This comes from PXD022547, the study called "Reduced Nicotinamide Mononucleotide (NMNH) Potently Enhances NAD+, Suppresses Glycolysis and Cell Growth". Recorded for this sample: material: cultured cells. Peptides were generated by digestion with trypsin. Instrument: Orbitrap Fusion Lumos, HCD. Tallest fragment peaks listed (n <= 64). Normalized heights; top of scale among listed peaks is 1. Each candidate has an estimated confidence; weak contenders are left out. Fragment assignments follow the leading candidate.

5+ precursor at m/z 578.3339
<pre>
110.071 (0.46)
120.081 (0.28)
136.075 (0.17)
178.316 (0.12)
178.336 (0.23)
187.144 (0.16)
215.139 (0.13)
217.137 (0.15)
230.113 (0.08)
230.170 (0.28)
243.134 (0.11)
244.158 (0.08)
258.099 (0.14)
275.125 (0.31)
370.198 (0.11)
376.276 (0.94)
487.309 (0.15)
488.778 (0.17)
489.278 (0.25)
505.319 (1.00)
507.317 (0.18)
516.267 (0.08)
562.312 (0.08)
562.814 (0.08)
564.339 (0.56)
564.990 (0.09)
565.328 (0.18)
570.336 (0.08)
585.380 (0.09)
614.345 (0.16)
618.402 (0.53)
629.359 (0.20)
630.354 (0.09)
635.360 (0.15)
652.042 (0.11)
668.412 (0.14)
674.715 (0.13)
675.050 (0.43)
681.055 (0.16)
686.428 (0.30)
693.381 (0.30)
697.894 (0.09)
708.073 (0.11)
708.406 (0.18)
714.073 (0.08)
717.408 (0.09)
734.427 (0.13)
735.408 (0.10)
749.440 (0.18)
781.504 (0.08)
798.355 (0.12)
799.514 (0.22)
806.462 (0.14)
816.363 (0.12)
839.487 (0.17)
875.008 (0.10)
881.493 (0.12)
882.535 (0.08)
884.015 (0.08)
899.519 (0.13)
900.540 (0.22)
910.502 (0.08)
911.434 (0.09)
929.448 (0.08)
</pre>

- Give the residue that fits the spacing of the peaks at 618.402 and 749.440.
  The gap comes to 131.038. The residue that fits is methionine (M), residue mass 131.040.

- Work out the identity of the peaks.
  505.319 y2
376.276 y1
618.402 y3
110.071 H immonium
275.125 b2
230.170 tag ion
120.081 F immonium
629.359 b5
749.440 y4
488.778 b8 2+
839.487 b7
487.309 y2-H2O
215.139 int LE-CO
243.134 int LE
370.198 b3-H2O
564.990 b12 3+
562.814 b9 2+ M+1
516.267 b4
562.312 b9 2+
244.158 y2-H2O 2+

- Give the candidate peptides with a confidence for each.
  HHLQIPIHFPK[+229.1629]DFLSVMLEK[+229.1629], secure

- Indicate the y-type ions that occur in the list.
  y1, y2, y3 and y4.

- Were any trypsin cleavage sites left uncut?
  The enzyme failed to cut after K11, giving a count of 1.